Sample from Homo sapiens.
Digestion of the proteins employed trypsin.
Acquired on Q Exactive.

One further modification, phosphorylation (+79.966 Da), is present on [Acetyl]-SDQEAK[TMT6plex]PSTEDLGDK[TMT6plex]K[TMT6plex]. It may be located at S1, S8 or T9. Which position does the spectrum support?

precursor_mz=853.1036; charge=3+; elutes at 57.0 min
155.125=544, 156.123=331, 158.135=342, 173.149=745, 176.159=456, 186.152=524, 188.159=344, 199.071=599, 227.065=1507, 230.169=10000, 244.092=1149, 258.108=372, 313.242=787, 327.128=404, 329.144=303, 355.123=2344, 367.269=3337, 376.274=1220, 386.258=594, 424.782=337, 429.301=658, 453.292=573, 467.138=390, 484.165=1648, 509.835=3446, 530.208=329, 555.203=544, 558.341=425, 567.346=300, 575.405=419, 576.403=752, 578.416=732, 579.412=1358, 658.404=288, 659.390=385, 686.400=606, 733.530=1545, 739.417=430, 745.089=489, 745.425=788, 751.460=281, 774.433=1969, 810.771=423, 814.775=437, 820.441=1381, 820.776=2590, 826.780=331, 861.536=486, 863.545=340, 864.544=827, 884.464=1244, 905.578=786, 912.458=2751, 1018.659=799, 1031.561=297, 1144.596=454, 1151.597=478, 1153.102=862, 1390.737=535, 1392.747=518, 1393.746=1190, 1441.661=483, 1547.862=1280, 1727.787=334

For y10²⁺ at 774.433 and y10 at 1547.862, S1 gives a match and placement on S8 gives none. The fragment evidence, y10²⁺ at 774.433 and y10 at 1547.862, agrees with S1 but not with T9. Position of the modification: S1. Written out: [Acetyl]-S[Phospho]DQEAK[TMT6plex]PSTEDLGDK[TMT6plex]K[TMT6plex].

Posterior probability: 99%
Peak assignments:
227.07 b2-H3PO4
230.17 whole tag
244.09 internal DQ
258.11 internal QE
329.14 internal QEA
355.12 b3-H3PO4
367.27 y2²⁺
376.27 y1
424.78 y3²⁺
429.30 internal AK[TMT6plex]
453.29 y4²⁺
484.17 b4-H3PO4
509.84 y5²⁺
530.21 internal PSTED
555.20 b5-H3PO4
558.34 y6-H2O²⁺
567.35 y6²⁺
686.40 internal QEAK[TMT6plex]
733.53 y2
745.09 y14³⁺
745.43 y14³⁺ 13C
774.43 y10²⁺
820.44 precursor-H3PO4³⁺
820.78 precursor-H3PO4³⁺ 13C
905.58 y4
912.46 b6-H3PO4
1018.66 y5
1441.66 b11-H3PO4
1547.86 y10